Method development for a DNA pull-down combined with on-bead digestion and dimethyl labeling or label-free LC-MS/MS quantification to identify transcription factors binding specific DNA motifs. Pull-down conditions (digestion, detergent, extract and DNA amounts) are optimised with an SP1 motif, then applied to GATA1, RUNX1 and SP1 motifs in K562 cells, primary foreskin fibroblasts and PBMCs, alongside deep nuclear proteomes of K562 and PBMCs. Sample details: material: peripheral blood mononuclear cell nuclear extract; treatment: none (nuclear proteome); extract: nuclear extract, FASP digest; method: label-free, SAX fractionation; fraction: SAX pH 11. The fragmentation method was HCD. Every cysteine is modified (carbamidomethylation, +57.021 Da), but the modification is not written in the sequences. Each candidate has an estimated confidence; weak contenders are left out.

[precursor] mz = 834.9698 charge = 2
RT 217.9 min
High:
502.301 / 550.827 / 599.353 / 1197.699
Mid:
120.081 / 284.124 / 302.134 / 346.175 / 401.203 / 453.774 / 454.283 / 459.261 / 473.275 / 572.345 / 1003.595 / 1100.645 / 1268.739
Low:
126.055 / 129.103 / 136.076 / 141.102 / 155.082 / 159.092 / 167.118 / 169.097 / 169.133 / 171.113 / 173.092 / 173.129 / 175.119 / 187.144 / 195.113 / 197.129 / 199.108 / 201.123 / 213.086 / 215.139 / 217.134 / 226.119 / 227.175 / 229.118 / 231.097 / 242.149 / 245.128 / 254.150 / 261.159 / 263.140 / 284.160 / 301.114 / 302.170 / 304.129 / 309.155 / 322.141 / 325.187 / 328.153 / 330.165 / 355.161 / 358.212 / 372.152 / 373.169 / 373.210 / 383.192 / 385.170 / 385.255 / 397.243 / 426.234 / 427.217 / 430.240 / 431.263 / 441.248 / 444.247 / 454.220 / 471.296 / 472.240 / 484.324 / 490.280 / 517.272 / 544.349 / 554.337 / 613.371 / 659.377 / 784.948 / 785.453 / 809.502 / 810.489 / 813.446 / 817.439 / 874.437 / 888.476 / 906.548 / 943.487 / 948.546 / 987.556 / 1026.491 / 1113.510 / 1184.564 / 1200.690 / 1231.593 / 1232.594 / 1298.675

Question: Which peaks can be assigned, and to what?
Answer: 175.119: y1 | 385.255: y3 | 484.324: y4 | 613.371: y5 | 906.548: y8 | 453.774: y8++ | 1003.595: y9 | 502.301: y9++ | 1100.645: y10 | 550.827: y10++ | 1197.699: y11 | 599.353: y11++ | 1268.739: y12 | 173.092: b2 | 302.134: b3 | 401.203: b4 | 472.240: b5 | 155.082: b2-H2O | 284.124: b3-H2O | 383.192: b4-H2O | 373.210: a4 | 444.247: a5 | 141.102: internal AP-CO | 167.118: internal PP-CO | 169.097: internal AP | 169.133: internal PV-CO | 171.113: internal VA | 195.113: internal PP | 197.129: internal PV | 201.123: internal EV-CO | 213.086: internal TE-H2O | 229.118: internal EV | 231.097: internal TE | 330.165: internal TEV

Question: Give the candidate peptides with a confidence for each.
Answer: ATEVAPPPPPVEVPIR - firm

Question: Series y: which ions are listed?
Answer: y1, y3, y4, y5, y8, y9, y10, y11 and y12.